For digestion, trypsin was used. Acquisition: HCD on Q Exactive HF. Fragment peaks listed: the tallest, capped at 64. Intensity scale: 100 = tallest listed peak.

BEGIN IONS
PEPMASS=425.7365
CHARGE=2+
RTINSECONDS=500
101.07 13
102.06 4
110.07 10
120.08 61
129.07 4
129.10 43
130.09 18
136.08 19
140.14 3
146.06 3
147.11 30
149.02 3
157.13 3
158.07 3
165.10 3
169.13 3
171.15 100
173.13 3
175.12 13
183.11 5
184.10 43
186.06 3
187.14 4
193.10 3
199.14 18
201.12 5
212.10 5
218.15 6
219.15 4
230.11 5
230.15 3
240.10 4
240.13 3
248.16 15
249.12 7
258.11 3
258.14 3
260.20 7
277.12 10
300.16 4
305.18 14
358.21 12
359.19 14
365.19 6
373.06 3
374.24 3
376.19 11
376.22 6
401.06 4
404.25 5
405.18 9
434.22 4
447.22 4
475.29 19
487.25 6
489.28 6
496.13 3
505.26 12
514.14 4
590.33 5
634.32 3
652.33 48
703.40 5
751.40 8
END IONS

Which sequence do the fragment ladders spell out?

Given a precursor m/z of 425.7365 and a charge of 2+, the neutral mass equals 849.458 Da.

y ladder from the C-terminus, baseline water + proton = 19.018:
y1 147.11: +128.09 = K
y2 218.15: +71.04 = A
y3 305.18: +87.03 = S
y4 404.25: +99.07 = V
y5 475.29: +71.04 = A
y(n) 703.40: +228.11 = a gap (could be D + L/I, or E + V, or M + P, in either order)
Gap between the last y ion and the whole peptide (MH+): 147.07 = F

b-ion series, N-terminus onward, starting at 1.007 (a proton):
b(n) 376.19: +375.18 = a stretch of undetermined residues
b(n) 447.22: +71.03 = A

Putting the steps together: F{228.11}AVSAK. This is not a full sequence.

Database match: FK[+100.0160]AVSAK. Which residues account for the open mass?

- K[+100.0160]: calculated 228.111, observed 228.11
Peptide mass: 849.460 Da (calculated).

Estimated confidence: firm
Peak labels: F immonium at 120.08 | y1-H2O at 129.10 | y1-NH3 at 130.09 | y1 at 147.11 | y2-NH3 at 201.12 | y2 at 218.15 | internal AVS-H2O at 240.13 | internal AVS at 258.14 | y3 at 305.18 | b2 at 376.19 | y4 at 404.25 | b3 at 447.22 | y5 at 475.29 | y6 at 703.40
Probable co-eluting peptide: VVFEQTK/2 at m/z 425.74, with b2 at 199.14 | y2 at 248.16 | y3 at 376.22 | y4 at 505.26 | y5 at 652.33 | y6 at 751.40